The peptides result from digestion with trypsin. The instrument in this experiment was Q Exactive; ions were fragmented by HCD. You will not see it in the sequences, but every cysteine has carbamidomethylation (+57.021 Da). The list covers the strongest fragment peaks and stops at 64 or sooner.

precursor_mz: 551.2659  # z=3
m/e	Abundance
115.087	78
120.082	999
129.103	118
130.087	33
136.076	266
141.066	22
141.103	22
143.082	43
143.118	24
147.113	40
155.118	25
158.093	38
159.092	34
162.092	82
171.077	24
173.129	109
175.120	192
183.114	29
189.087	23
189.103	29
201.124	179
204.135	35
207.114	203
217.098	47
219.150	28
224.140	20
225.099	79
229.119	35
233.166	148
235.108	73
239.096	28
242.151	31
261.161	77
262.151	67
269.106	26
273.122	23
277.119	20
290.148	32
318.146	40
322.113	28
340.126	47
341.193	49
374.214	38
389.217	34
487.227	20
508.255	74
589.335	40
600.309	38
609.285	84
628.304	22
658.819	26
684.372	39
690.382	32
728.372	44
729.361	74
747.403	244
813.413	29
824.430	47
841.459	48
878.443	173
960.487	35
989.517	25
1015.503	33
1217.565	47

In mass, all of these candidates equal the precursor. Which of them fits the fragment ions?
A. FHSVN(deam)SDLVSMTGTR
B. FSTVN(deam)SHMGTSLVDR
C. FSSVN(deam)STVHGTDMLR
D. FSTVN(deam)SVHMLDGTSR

The peptide is FSTVN(deam)SHMGTSLVDR (B). Counting the matched b and y ions gives 1 for A, 13 for B, 2 for C and 8 for D.

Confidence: 0.98
What each peak is: [(120.082, "imm(F)"), (158.093, "y(1)-NH3"), (171.077, "internal-ST-H2O"), (173.129, "internal-TV-CO"), (175.120, "y(1)"), (183.114, "internal-TV-H2O"), (189.087, "internal-ST"), (201.124, "internal-TV"), (207.114, "a(2)"), (217.098, "b(2)-H2O"), (225.099, "internal-SH"), (235.108, "b(2)"), (269.106, "internal-HM"), (273.122, "y(2)-NH3"), (290.148, "y(2)"), (318.146, "b(3)-H2O"), (340.126, "internal-N(deam)SH"), (389.217, "y(3)"), (508.255, "y(9)^2+"), (589.335, "y(5)"), (609.285, "y(11)^2+"), (658.819, "y(12)^2+"), (690.382, "y(6)"), (747.403, "y(7)"), (878.443, "y(8)"), (1015.503, "y(9)"), (1217.565, "y(11)")]